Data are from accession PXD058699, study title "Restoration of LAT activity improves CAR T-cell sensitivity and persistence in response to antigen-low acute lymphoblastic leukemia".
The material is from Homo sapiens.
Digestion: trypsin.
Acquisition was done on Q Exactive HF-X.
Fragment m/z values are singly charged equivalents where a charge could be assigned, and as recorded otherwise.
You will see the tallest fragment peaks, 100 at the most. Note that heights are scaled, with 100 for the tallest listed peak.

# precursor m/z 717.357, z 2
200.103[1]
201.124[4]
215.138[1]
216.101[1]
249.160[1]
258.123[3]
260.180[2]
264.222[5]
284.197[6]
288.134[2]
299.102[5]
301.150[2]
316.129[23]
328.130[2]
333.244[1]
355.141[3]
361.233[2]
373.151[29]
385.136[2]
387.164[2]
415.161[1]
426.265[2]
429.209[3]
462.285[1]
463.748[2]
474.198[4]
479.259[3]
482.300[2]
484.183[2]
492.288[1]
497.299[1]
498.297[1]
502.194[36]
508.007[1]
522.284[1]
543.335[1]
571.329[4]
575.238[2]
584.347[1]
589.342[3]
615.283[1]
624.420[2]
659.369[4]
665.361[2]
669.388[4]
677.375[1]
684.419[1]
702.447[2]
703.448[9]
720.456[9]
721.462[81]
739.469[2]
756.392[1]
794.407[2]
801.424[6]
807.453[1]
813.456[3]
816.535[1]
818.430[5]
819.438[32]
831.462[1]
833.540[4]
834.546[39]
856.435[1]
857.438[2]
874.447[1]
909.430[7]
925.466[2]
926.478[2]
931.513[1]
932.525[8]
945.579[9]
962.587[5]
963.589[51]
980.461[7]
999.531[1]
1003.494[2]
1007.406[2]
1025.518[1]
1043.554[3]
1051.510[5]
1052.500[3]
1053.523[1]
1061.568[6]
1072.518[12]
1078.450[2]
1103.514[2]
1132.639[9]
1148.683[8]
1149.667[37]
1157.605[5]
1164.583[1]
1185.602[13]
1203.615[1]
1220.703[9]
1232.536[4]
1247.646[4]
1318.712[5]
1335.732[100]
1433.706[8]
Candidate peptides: {"DAWEIPR[Label:13C(6)]ES[Phospho]IK[Label:2H(4)]": "leaning", "DAWEIPR[Label:13C(6)]ES[Phospho]LK[Label:2H(4)]": "doubtful"}
Measured neutral mass: 1432.699 Da
Peak identities for the leading candidate:
258.123: int. AW
260.180: int. PR[Label:13C(6)]
264.222: y2+
288.134: int. WE-CO
316.129: int. WE
333.244: y3-H3PO4+
355.141: b3-H2O+
361.233: y6-H3PO4++
373.151: b3+
387.164: int. AWE
429.209: int. WEI
462.285: y4-H3PO4+
474.198: a4+
482.300: y8-H3PO4++
484.183: b4-H2O+
502.194: b4+
522.284: y8-H2O++
615.283: b5+
721.462: y6-H3PO4+
801.424: y6-H2O+
819.438: y6+
834.546: y7-H3PO4+
856.435: b7-H2O+
874.447: b7+
932.525: y7+
963.589: y8-H3PO4+
1003.494: b8+
1043.554: y8-H2O+
1061.568: y8+
1072.518: b9-H3PO4+
1149.667: y9-H3PO4+
1185.602: b10-H3PO4+
1220.703: y10-H3PO4+
1247.646: y9+
1433.706: precursor+